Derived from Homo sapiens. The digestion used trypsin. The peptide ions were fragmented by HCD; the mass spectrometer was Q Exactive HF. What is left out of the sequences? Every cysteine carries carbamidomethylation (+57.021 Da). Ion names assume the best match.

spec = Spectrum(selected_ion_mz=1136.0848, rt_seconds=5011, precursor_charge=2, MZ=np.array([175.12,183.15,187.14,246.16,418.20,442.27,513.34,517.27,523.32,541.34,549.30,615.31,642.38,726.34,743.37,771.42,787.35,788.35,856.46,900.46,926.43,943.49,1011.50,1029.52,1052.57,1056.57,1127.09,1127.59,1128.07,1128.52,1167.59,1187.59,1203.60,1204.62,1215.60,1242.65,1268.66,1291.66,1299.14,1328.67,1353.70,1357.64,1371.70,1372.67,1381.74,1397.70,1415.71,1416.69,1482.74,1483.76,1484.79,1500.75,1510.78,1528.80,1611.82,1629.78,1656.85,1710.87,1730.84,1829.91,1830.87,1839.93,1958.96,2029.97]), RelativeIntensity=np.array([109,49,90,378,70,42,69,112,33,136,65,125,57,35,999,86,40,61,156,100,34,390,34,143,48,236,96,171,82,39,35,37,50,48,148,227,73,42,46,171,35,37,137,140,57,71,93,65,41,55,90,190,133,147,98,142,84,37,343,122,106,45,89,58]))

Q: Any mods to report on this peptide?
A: No modification to report.

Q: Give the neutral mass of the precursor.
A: That works out to 2270.155 Da: (m/z − 1.00728) × 2.

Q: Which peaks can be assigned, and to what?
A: 175.12 (y1) | 246.16 (y2) | 418.20 (y4) | 517.27 (y5) | 743.37 (y7) | 856.46 (y8) | 943.49 (y9) | 1056.57 (y10) | 1242.65 (y11) | 1371.70 (y12) | 1500.75 (y13) | 1629.78 (y14) | 1730.84 (y15) | 1829.91 (y16) | 1958.96 (y17) | 2029.97 (y18) | 442.27 (b4) | 541.34 (b5) | 642.38 (b6) | 771.42 (b7) | 900.46 (b8) | 1029.52 (b9) | 1215.60 (b10) | 1328.67 (b11) | 1415.71 (b12) | 1528.80 (b13) | 726.34 (y7-NH3) | 1353.70 (y12-H2O) | 1482.74 (y13-H2O) | 523.32 (b5-H2O) | 1011.50 (b9-H2O) | 1397.70 (b12-H2O) | 1510.78 (b13-H2O) | 513.34 (a5) | 1187.59 (a10) | 1127.09 (prec-H2O 2+) | 1127.59 (prec-H2O 2+ iso1) | 1483.76 (y13-H2O iso1)

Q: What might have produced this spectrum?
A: KLAEVTEEEWLSIPEVGDAR (confident)